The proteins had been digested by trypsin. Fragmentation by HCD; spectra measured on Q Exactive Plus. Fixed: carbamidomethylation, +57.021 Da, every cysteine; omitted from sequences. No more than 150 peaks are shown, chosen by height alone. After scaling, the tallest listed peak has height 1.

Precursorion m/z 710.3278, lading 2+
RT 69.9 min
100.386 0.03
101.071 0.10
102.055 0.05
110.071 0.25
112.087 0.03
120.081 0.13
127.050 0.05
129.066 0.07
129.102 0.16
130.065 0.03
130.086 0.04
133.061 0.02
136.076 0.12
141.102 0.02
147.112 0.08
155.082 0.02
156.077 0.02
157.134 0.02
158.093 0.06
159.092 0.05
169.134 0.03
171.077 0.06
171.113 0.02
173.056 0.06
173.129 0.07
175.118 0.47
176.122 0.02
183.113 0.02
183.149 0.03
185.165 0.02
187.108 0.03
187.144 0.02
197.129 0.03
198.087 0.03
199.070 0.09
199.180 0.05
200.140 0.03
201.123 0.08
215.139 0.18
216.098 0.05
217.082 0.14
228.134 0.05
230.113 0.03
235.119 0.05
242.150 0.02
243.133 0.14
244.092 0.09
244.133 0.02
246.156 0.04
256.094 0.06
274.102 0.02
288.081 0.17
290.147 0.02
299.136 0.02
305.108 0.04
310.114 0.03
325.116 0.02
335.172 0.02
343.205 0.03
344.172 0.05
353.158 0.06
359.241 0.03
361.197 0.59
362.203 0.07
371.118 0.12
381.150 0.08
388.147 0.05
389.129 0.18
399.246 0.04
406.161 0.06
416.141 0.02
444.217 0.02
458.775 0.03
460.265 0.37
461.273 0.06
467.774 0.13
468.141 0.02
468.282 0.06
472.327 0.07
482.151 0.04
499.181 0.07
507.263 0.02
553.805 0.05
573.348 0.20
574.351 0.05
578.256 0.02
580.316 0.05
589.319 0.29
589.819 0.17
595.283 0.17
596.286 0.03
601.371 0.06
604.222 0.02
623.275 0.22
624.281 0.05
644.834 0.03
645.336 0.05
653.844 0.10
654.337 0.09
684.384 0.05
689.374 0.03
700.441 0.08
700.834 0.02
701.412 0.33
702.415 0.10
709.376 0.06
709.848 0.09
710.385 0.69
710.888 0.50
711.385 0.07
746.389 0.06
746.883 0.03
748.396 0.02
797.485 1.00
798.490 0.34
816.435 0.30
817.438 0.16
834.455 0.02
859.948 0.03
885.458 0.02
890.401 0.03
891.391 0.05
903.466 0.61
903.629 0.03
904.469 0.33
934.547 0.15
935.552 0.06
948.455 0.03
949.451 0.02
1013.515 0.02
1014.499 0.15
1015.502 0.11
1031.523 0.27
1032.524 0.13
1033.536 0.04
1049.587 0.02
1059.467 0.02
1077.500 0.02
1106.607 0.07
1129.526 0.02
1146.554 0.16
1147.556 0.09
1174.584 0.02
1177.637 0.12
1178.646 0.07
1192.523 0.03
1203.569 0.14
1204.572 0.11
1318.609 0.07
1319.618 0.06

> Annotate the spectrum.
175.118 → y1 +R
361.197 → y2 +W
460.265 → y3 +V
573.348 → y4 +L
701.412 → y5 +Q
816.435 → y6 +D
903.466 → y7 +S
1031.523 → y8 +Q
1146.554 → y9 +D
1203.569 → y10 +G
1318.609 → y11 +N(deam)
217.082 → b2 +TN(deam)
274.102 → b3 +G
389.129 → b4 +D
604.222 → b6 +QS
1059.467 → b10
158.093 → y1-NH3
344.172 → y2-NH3
684.384 → y5-NH3
885.458 → y7-H2O
1013.515 → y8-H2O
1014.499 → y8-NH3
507.263 → y8-H2O^2
1129.526 → y9-NH3
199.070 → b2-H2O
256.094 → b3-H2O
371.118 → b4-H2O
499.181 → b5-H2O
173.056 → internal-N(deam)G
198.087 → internal-QS-H2O
216.098 → internal-QS
242.150 → internal-QL
244.092 → internal-DQ
288.081 → internal-N(deam)GD
388.147 → internal-GDQS
416.141 → internal-N(deam)GDQ
101.071 → imm. Q
112.087 → imm. R-NH3
159.092 → imm. W
176.122 → y1+i
362.203 → y2+i
461.273 → y3+i
574.351 → y4+i
702.415 → y5+i
817.438 → y6+i
904.469 → y7+i
1015.502 → y8-NH3+i
1032.524 → y8+i
1033.536 → y8+2i
1147.556 → y9+i
1204.572 → y10+i
1319.618 → y11+i

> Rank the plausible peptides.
{"TN(deam)GDQSDQLVWR": "very high"}

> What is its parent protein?
Copine-6 (Cpne6, Q9Z140), residues 181 to 192.

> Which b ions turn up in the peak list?
b2, b3, b4, b6 and b10.

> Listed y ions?
y1, y2, y3, y4, y5, y6, y7, y8, y9, y10 and y11.